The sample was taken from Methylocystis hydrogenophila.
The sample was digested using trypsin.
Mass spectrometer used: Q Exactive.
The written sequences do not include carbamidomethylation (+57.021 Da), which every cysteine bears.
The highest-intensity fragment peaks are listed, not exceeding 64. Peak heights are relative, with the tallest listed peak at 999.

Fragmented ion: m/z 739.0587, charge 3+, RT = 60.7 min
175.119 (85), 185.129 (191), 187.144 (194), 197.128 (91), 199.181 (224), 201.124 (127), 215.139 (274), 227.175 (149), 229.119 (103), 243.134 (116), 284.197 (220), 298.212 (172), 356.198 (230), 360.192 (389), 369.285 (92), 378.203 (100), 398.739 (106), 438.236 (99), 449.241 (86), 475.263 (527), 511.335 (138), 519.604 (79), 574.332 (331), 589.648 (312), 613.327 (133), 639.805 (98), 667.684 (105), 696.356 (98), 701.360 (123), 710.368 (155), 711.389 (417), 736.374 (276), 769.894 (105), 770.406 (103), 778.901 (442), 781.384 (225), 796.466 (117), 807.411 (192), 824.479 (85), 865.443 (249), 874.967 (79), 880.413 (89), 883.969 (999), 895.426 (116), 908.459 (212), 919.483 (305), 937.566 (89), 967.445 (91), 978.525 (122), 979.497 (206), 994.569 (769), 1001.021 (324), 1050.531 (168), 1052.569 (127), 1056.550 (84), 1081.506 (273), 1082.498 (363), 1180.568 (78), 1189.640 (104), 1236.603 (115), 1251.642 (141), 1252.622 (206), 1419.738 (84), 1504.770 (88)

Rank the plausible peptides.
LTYAPIHTEHDLLHVGVSGR 99%

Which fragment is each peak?
  175.119 y1
  475.263 y5
  574.332 y6
  711.389 y7
  356.198 y7++
  824.479 y8
  937.566 y9
  1052.569 y10
  1189.640 y11
  1419.738 y13
  710.368 y13++
  778.901 y14++
  883.969 y16++
  919.483 y17++
  613.327 y17+++
  1001.021 y18++
  667.684 y18+++
  215.139 b2
  378.203 b3
  449.241 b4
  639.805 b11++
  696.356 b12++
  1504.770 b13
  701.360 y13-H2O++
  769.894 y14-H2O++
  874.967 y16-H2O++
  197.128 b2-H2O
  360.192 b3-H2O
  187.144 a2
  199.181 LL-CO internal
  201.124 DL-CO internal
  227.175 LL internal
  229.119 DL internal